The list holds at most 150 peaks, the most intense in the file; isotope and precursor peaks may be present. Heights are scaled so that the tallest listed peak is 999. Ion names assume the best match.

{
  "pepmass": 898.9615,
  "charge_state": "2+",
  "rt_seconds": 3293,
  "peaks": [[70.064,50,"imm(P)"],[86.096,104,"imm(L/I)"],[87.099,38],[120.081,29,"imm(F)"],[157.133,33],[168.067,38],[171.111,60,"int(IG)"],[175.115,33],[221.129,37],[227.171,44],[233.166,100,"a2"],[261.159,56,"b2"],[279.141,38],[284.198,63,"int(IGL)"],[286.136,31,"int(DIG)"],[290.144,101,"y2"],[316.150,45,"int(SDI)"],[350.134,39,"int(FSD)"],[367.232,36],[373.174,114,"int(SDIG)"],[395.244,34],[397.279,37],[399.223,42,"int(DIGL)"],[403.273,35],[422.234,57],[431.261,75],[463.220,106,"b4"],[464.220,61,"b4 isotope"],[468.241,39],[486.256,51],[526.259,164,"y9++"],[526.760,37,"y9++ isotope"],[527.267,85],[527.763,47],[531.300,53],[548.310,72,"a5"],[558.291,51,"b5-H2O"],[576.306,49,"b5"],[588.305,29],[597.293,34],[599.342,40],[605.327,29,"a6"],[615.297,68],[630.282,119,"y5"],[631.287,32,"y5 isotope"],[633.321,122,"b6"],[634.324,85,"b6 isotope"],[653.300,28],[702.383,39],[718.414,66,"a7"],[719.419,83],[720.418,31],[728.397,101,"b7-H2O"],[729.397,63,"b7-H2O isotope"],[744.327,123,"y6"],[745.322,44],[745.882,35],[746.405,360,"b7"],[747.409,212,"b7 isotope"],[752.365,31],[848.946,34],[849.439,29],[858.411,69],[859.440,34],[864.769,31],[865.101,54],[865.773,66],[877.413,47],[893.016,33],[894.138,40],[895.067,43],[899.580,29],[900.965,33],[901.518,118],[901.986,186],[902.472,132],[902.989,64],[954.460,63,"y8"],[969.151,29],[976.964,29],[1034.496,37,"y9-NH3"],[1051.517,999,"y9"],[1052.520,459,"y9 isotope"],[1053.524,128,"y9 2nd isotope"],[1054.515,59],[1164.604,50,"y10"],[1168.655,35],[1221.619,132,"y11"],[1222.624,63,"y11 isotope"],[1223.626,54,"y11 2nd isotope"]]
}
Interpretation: LFSDIGLPPINPQDDR - 0.99
Calculated monoisotopic mass: 1795.9105 Da
Mass error: -1.1 ppm
Bonds covered: 9 of 15
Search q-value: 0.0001
Observed mass: 1795.908 Da

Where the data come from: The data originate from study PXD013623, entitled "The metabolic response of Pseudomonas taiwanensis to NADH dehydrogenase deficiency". The sample was obtained from Pseudomonas taiwanensis. The study tests whether the three respiratory-chain NADH dehydrogenases of the obligate aerobe Pseudomonas taiwanensis are essential, and how knocking out their genes affects physiology and metabolism. Proteomes of wild type and knockout strains were sampled at early, mid and late exponential growth. Experimental condition: strain: VLB120; material: cells. The digestion used trypsin. Spectrometer: 6550 iFunnel Q-TOF LC/MS.